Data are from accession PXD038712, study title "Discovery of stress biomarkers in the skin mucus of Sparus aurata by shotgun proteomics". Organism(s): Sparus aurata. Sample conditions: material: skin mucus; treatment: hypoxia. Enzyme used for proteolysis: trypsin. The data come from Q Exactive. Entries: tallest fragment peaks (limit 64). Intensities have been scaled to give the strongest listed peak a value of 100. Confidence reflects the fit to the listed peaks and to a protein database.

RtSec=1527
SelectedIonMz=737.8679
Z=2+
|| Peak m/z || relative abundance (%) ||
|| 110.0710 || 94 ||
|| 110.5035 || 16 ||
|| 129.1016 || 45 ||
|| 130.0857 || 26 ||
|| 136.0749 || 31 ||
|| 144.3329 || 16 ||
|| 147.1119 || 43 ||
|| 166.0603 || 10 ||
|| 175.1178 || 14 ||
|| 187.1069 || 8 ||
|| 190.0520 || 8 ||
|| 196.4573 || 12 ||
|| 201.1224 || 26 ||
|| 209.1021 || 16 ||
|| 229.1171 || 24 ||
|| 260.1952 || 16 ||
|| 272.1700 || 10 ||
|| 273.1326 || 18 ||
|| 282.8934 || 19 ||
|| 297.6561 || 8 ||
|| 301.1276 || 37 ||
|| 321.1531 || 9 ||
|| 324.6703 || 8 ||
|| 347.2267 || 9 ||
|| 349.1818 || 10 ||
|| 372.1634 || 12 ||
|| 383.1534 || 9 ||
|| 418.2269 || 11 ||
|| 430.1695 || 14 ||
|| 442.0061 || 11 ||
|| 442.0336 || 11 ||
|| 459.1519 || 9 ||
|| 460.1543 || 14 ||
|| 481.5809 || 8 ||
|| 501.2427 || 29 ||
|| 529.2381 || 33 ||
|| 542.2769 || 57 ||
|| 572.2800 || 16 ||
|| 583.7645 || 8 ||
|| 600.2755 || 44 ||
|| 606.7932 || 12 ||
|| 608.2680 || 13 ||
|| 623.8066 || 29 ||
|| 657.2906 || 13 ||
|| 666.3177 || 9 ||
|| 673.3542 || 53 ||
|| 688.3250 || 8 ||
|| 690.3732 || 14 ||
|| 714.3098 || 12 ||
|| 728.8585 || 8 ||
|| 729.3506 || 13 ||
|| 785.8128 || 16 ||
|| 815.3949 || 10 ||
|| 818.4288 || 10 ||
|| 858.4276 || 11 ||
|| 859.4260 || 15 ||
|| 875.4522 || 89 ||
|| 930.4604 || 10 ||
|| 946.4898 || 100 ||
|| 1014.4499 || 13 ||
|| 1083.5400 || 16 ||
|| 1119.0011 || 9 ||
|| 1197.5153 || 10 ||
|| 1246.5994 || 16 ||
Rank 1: VEYHAGGATQNSIK
Probability: 99%
Formula: C63H99N19O22
Monoisotopic mass: 1473.7212 Da
Protein match: adenosine kinase (ADK, A0A671YU26)
Residues: 84-97
Neutral mass: 1473.721 Da
Residues whose order the peaks leave open: T9-Q10
What each peak is:
147.1119 y1
260.1952 y2
347.2267 y3
690.3732 y6
818.4288 y8
875.4522 y9
946.4898 y10
1083.5400 y11
542.2769 y11^2
1246.5994 y12
623.8066 y12^2
688.3250 y13^2
229.1171 b2
529.2381 b4
600.2755 b5
657.2906 b6
714.3098 b7
1014.4499 b10
608.2680 b12^2
129.1016 y1-18
130.0857 y1-17
673.3542 y6-17
858.4276 y9-17
1197.5153 b12-18
201.1224 a2
501.2427 a4
572.2800 a5
728.8585 precursor-18^2
729.3506 precursor-17^2
209.1021 internal HA
273.1326 internal YH-28
301.1276 internal YH
372.1634 internal YHA
430.1695 internal EYH
110.0710 H immonium
136.0749 Y immonium